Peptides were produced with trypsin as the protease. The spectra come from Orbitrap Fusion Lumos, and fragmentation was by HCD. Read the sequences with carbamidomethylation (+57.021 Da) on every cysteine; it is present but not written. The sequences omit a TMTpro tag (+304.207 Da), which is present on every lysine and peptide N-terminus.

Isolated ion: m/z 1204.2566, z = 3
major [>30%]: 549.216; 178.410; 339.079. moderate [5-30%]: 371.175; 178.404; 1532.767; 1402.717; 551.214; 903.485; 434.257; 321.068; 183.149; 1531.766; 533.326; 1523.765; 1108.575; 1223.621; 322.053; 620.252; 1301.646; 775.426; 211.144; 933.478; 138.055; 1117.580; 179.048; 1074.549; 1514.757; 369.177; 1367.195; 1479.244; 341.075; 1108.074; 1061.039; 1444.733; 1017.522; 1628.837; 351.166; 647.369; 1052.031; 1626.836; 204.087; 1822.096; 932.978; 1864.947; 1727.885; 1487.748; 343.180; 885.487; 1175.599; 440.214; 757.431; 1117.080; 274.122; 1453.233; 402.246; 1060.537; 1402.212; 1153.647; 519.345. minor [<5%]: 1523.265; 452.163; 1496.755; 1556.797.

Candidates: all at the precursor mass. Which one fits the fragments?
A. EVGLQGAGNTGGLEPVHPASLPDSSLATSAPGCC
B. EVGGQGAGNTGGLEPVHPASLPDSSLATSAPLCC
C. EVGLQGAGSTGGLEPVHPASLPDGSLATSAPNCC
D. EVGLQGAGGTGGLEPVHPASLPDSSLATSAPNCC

It's B: EVGGQGAGNTGGLEPVHPASLPDSSLATSAPLCC.

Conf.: 0.99
Ions assigned:
m/z 179.048: y1
m/z 339.079: y2
m/z 452.163: y3
m/z 549.216: y4
m/z 620.252: y5
m/z 434.257: b1
m/z 533.326: b2
m/z 647.369: b4
m/z 775.426: b5
m/z 903.485: b7
m/z 1074.549: b9
m/z 1175.599: b10
m/z 1402.717: b13
m/z 1531.766: b14
m/z 1727.885: b16
m/z 1864.947: b17
m/z 932.978: b17^2
m/z 1060.537: b20^2
m/z 1117.080: b21^2
m/z 1402.212: b27^2
m/z 321.068: y2-H2O
m/z 1052.031: b20-NH3^2
m/z 1108.074: b21-H2O^2
m/z 1108.575: b21-NH3^2
m/z 1301.646: b25-NH3^2
m/z 1487.748: b29-NH3^2
m/z 1523.265: b30-NH3^2
m/z 183.149: internal-LP-CO
m/z 211.144: internal-LP
m/z 274.122: internal-LC
m/z 371.175: internal-PLC
m/z 933.478: b17^2+i
m/z 1061.039: b20^2+i
m/z 1117.580: b21^2+i
m/z 1523.765: b30-NH3^2+i
m/z 1532.767: b14+i